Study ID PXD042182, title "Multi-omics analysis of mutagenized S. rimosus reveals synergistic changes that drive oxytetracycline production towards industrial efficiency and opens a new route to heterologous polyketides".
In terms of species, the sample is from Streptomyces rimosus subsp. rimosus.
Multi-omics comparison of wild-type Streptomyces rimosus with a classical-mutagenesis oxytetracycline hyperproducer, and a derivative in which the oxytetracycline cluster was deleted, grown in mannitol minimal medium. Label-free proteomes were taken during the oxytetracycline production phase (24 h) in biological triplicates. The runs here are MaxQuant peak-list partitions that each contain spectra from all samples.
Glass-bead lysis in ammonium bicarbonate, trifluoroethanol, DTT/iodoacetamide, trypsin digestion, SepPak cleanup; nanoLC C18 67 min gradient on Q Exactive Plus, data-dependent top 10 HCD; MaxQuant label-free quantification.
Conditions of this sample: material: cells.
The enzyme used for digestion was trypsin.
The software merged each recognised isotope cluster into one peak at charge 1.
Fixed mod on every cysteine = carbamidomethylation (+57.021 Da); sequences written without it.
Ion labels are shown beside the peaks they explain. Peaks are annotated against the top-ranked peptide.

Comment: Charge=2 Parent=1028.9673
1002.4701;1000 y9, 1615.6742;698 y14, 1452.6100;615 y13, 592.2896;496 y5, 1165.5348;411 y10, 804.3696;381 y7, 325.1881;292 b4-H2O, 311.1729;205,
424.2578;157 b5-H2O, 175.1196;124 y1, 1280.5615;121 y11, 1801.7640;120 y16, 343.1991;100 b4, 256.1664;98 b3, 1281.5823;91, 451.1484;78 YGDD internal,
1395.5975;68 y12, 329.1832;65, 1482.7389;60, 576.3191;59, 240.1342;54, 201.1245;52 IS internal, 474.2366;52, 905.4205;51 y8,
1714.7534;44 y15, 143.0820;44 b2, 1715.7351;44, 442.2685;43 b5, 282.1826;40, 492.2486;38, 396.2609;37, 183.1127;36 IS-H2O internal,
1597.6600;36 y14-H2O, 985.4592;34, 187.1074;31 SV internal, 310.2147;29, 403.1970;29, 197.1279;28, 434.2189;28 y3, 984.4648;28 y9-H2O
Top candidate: AAISVYGDDYPTPDGTCVR
Conf.: high
Alternative assignments: none
Precursor mass error: -0.4 ppm
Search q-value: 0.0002
From protein: UDP-glucose 4-epimerase (galE2, A0ABY3Z6C1)
Organism: Streptomyces rimosus